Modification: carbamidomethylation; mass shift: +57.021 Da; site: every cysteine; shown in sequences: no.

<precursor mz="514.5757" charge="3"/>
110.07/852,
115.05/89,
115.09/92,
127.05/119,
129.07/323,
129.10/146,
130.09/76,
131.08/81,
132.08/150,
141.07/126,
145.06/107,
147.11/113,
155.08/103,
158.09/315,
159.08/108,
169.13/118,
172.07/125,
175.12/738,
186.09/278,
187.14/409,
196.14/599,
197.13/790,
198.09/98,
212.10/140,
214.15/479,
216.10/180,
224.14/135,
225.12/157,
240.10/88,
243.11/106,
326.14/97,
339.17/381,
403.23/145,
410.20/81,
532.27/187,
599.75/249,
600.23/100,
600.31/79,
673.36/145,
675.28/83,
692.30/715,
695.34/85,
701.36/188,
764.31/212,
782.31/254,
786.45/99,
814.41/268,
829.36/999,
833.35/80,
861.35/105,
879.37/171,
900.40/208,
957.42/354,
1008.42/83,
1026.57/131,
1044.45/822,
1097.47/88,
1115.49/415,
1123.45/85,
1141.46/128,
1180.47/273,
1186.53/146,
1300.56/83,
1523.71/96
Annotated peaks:
829.36: y6
110.07: immonium H
1044.45: y9
175.12: y1
692.30: y5
214.15: a2
1115.49: y10
339.17: b3-NH3
957.42: y8
129.07: int. GA
158.09: y1-NH3
186.09: int. NA
900.40: y7
532.27: y4
216.10: int. ASG
225.12: b2-NH3
1186.53: y11
403.23: y3
224.14: b2-H2O
141.07: int. AS-H2O
127.05: int. SG-H2O
159.08: int. AS
145.06: int. SG
198.09: int. ASG-H2O
1097.47: y10-H2O
1300.56: y12
675.28: y5-NH3
410.20: b4-NH3
131.08: int. AS-CO
Peptide call: QINAASGAHCELDR (99%)
Calculated mass: 1540.7052 Da; Matched intensity: 59%; Protein's organism: Spodoptera frugiperda; Precursor neutral mass: 1540.705 Da; Residues the ladder does not order: Q1-I2, L12-D13

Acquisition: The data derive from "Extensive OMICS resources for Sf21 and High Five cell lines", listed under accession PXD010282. Organisms in this study: Spodoptera frugiperda and Trichoplusia ni. Recorded for this sample: strain: Sf21; material: cells; extract: tryptic peptides, high pH reversed-phase prefractionated; method: MaxQuant Andromeda peak list, HCD FTMS. The peptides come from proteins digested with trypsin. Fragment peaks have been charge-reduced to 1+ wherever their charge could be determined.